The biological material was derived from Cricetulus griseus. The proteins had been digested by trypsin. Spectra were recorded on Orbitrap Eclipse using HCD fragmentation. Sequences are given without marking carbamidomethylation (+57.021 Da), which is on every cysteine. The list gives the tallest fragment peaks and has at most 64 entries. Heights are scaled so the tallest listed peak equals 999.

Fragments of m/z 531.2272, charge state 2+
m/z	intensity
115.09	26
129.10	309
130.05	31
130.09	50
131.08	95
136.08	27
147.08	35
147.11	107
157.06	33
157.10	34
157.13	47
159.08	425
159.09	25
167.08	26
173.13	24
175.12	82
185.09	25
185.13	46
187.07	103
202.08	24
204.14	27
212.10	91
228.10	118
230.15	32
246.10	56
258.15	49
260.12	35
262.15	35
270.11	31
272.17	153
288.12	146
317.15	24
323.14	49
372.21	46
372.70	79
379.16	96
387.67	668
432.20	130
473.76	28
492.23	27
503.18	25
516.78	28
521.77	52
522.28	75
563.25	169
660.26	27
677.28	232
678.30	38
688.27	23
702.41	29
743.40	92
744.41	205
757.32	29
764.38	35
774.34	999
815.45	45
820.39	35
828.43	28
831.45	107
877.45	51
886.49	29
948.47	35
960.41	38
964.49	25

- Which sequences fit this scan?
  TGEPNMCPR (firm)

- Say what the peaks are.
  * 774.34 = y6
* 387.67 = y6++
* 159.08 = b2
* 677.28 = y5
* 563.25 = y4
* 272.17 = y2
* 288.12 = b3
* 432.20 = y3
* 187.07 = internal-GE
* 379.16 = y6-NH3++
* 131.08 = a2
* 212.10 = internal-PN
* 175.12 = y1
* 960.41 = y8
* 260.12 = a3
* 270.11 = b3-H2O
* 757.32 = y6-NH3
* 660.26 = y5-NH3
* 503.18 = internal-PNMC

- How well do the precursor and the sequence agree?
  Against the calculated m/z of 531.2288, the error is -3.0 ppm.

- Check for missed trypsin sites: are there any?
  No missed cleavages.